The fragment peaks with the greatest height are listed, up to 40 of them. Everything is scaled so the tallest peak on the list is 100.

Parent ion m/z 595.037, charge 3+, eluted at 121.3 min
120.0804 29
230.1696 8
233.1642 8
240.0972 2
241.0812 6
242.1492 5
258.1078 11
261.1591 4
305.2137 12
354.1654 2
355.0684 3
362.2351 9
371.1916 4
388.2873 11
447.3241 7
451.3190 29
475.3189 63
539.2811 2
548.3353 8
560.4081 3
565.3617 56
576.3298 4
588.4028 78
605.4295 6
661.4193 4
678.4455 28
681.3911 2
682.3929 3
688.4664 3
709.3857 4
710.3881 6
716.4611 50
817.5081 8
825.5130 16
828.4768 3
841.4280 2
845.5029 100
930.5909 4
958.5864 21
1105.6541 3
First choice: [+304.2071]-GILQELFLNK[+304.2071], 0.99
PTMs: a TMTpro tag on the N-terminus and a TMTpro tag on K10 | Formula: C71[13C]14H141N15[15N]4O21 | Matched intensity: 90% | Bond coverage: 9 of 9 | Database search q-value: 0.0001 | Organism: Mus musculus | Order taken from the database: none
Fragment matches:
imm(F) 120.0804
internal LF-CO 233.1642
internal QE-H2O 240.0972
internal LQ 242.1492
internal QE 258.1078
internal LF 261.1591
whole tag 305.2137
b1 362.2351
internal LQE 371.1916
a2 447.3241
y1 451.3190
b2 475.3189
y2-NH3 548.3353
a3 560.4081
y2 565.3617
b3 588.4028
y3-NH3 661.4193
y3 678.4455
a4 688.4664
b4 716.4611
a5 817.5081
y4 825.5130
b5-NH3 828.4768
b5 845.5029
a6 930.5909
b6 958.5864
b7 1105.6541

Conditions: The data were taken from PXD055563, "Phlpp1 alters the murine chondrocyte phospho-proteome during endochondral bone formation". Species sampled: Mus musculus. Sample details: material: chondrocytes; extract: total protein (unenriched); fraction: 11. Peptides were generated by digestion with trypsin. Instrument | Orbitrap Fusion Lumos.